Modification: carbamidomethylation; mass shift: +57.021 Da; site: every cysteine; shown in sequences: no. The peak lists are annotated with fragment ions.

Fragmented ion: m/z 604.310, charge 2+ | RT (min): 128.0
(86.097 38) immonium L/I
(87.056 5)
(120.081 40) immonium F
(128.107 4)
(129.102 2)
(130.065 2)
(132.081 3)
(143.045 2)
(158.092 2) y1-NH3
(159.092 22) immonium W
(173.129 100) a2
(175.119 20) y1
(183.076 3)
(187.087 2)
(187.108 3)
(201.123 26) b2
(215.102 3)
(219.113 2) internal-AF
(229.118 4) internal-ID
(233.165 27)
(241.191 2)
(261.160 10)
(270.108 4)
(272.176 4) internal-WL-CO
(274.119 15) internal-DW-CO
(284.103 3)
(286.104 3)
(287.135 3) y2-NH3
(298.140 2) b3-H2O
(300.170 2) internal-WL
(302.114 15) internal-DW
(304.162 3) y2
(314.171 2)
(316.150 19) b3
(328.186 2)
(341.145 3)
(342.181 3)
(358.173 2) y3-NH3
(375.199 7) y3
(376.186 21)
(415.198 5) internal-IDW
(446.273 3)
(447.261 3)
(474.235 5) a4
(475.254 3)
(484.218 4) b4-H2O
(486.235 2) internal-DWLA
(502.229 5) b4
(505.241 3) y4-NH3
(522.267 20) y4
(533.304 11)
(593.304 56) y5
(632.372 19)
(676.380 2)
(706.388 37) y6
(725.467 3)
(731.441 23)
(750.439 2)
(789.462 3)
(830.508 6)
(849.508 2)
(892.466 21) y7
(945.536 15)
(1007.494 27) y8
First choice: SIDWLAFAER
Probability correct: 99%
Other candidates: none in contention
Chemical formula: C56H82N14O16 | Bond coverage: 8 of 9 | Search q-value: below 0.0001 | Source protein: ATP synthase subunit d, mitochondrial (atp5pd, A0A8P4KGJ6) | Position in protein: 10-19 | Precursor neutral mass: 1206.605 Da | Order taken from the database: S1-I2
Looks chimeric with: FLDVVVSALSR, 2+, precursor 603.35. Ions: b2 261.160, b3 376.186, y4 446.273, b4 475.254, y5 533.304, y6 632.372, y7 731.441, y8 830.508, y9 945.536

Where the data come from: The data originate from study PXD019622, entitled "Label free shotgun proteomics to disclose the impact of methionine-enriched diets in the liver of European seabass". The sample is from Dicentrarchus labrax. Recorded for this sample: material: liver; time: 85 days of feeding. Enzyme: trypsin. Data were collected on Q Exactive.